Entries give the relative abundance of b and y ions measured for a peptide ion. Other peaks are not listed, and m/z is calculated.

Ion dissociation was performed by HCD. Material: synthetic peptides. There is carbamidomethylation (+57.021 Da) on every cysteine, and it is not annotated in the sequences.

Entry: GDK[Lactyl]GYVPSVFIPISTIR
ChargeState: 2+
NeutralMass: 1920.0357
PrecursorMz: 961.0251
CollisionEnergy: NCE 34
data:
  173.056: 0.006  # b2
  175.119: 0.049  # y1
  288.203: 0.011  # y2
  373.172: 0.096  # b3
  389.251: 0.004  # y3
  430.193: 0.057  # b4
  476.283: 0.019  # y4
  589.367: 0.004  # y5
  593.257: 0.083  # b5
  615.366: 0.006  # y11++
  686.420: 0.203  # y6
  692.325: 0.035  # b6
  799.504: 0.040  # y7
  876.410: 0.005  # b8
  946.572: 0.083  # y8
  1045.641: 0.024  # y9
  1132.672: 0.039  # y10
  1229.725: 1.000  # y11
  1328.794: 0.118  # y12
  1491.857: 0.020  # y13
  1548.878: 0.038  # y14

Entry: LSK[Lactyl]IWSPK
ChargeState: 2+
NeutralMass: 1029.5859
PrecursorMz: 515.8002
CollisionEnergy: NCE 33
data:
  147.113: 0.018  # y1
  201.123: 0.242  # b2
  244.166: 0.103  # y2
  401.239: 0.127  # b3
  415.742: 0.110  # y6++
  459.258: 0.014  # y7++
  514.324: 0.062  # b4
  517.277: 1.000  # y4
  830.477: 0.377  # y6
  917.509: 0.358  # y7

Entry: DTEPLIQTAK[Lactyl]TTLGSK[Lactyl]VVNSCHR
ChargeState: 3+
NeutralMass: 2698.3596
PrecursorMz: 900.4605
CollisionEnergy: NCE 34
data:
  175.119: 1.000  # y1
  217.082: 0.680  # b2
  312.178: 0.306  # y2
  443.177: 0.429  # b4
  1215.590: 0.549  # y10

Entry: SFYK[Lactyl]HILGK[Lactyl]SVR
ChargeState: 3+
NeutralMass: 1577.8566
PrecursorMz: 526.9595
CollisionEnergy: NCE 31
data:
  137.597: 0.032  # y2++
  175.119: 0.595  # y1
  235.108: 1.000  # b2
  274.187: 0.149  # y2
  281.171: 0.005  # y4++
  309.682: 0.031  # y5++
  361.219: 0.213  # y3
  368.177: 0.092  # b5++
  424.719: 0.032  # b6++
  491.296: 0.462  # y8++
  509.771: 0.053  # b8++
  561.336: 0.143  # y4
  591.354: 0.357  # y9++
  598.287: 0.151  # b4
  618.357: 0.891  # y5
  672.885: 0.761  # y10++
  731.441: 0.630  # y6
  735.346: 0.182  # b5
  746.420: 0.064  # y11++
  844.525: 0.688  # y7
  848.430: 0.099  # b6
  961.514: 0.011  # b7
  981.584: 0.377  # y8
  1181.700: 0.003  # y9

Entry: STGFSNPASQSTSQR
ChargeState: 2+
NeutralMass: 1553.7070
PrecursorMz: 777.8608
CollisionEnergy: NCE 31
data:
  175.119: 0.287  # y1
  189.087: 0.103  # b2
  246.108: 0.154  # b3
  393.177: 0.109  # b4
  480.209: 0.076  # b5
  481.239: 0.146  # y9++
  491.257: 0.195  # y4
  578.289: 0.165  # y5
  594.252: 0.104  # b6
  691.305: 0.261  # b7
  706.348: 0.110  # y6
  734.345: 0.015  # y14++
  762.342: 0.243  # b8
  793.380: 0.245  # y7
  849.374: 0.040  # b9
  864.417: 0.147  # y8
  961.470: 1.000  # y9
  1075.513: 0.119  # y10
  1162.545: 0.125  # y11
  1309.613: 0.117  # y12

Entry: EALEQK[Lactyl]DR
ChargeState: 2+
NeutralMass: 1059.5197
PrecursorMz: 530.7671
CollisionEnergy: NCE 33
data:
  175.119: 0.341  # y1
  201.087: 0.041  # b2
  290.146: 0.011  # y2
  314.171: 0.063  # b3
  374.185: 0.008  # y5++
  443.214: 0.030  # b4
  490.262: 1.000  # y3
  571.272: 0.024  # b5
  618.321: 0.009  # y4
  931.484: 0.025  # y7

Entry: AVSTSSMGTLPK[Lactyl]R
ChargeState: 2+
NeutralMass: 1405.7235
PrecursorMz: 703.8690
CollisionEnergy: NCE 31
data:
  171.113: 0.244  # b2
  175.119: 0.795  # y1
  258.145: 0.031  # b3
  375.235: 0.032  # y2
  472.288: 0.669  # y3
  533.257: 0.059  # b6
  575.300: 0.210  # y10++
  585.372: 0.171  # y4
  664.297: 0.019  # b7
  668.350: 0.016  # y12++
  686.420: 0.101  # y5
  743.441: 1.000  # y6
  874.482: 0.424  # y7
  961.514: 0.247  # y8
  1048.546: 0.286  # y9
  1149.593: 0.081  # y10
  1236.625: 0.109  # y11

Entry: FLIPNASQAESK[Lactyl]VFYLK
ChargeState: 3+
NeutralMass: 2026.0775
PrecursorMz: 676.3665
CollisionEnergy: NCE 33
data:
  147.113: 0.348  # y1
  260.197: 0.293  # y2
  261.160: 1.000  # b2
  374.244: 0.107  # b3
  423.260: 0.339  # y3
  435.260: 0.025  # y6++
  478.776: 0.038  # y7++
  543.297: 0.070  # y8++
  570.329: 0.525  # y4
  585.340: 0.056  # b5
  656.377: 0.134  # b6
  669.397: 0.409  # y5
  827.428: 0.131  # y14++
  869.513: 0.154  # y6
  871.467: 0.064  # b8
  942.504: 0.049  # b9
  956.545: 0.568  # y7
  1071.547: 0.037  # b10
  1085.588: 0.344  # y8
  1156.625: 0.339  # y9
  1284.683: 0.067  # y10
  1371.715: 0.083  # y11
  1442.753: 0.046  # y12

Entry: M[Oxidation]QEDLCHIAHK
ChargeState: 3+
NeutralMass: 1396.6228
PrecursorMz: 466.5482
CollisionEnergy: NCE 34
data:
  147.113: 1.000  # y1
  276.101: 0.283  # b2
  284.172: 0.707  # y2
  303.180: 0.239  # y5++
  355.209: 0.895  # y3
  468.293: 0.706  # y4
  520.171: 0.391  # b4
  605.352: 0.642  # y5
  633.255: 0.161  # b5

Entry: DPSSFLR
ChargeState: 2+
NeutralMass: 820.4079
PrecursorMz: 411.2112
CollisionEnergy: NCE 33
data:
  175.119: 1.000  # y1
  213.087: 0.061  # b2
  288.203: 0.052  # y2
  300.119: 0.073  # b3
  522.303: 0.058  # y4
  609.336: 0.928  # y5